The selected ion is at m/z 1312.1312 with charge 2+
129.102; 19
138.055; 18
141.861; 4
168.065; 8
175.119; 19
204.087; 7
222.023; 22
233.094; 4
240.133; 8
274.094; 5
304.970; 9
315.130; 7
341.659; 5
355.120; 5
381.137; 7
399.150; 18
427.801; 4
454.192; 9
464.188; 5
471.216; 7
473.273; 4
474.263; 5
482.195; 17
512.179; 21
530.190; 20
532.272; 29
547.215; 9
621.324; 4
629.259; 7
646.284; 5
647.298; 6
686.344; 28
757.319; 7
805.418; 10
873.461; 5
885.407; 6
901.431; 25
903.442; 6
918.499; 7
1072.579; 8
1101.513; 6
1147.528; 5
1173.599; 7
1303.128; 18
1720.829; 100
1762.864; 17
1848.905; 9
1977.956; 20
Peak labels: 1720.829 y15, 532.272 y4, 1977.956 y17, 530.190 b5-NH3, 175.119 y1, 1303.128 precursor-H2O++, 399.150 b4-NH3, 1848.905 y16, 547.215 b5, 1072.579 y9, 315.130 b3, 757.319 b7-H2O, 1173.599 y10, 629.259 b6-NH3, 885.407 b8-H2O, 647.298 y5, 646.284 b6, 873.461 y7, 233.094 internal-TM
Interpretation: QGETMVEKPYSEATAQLIDEEVR, probability 0.99
PTMs: none
Theoretical neutral mass: 2622.2483 Da
Matched intensity: 51%
Order not fixed by the main ion series: Q1-E3, T4-M5, P9-A13, A15-Q16, E20-V22

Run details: The sample under study is from Mus musculus. Conditions of this sample: material: male germ cells; fraction: fraction 1. Protein digestion was performed with trypsin. For these measurements the instrument was Q Exactive HF and fragmentation was done by HCD.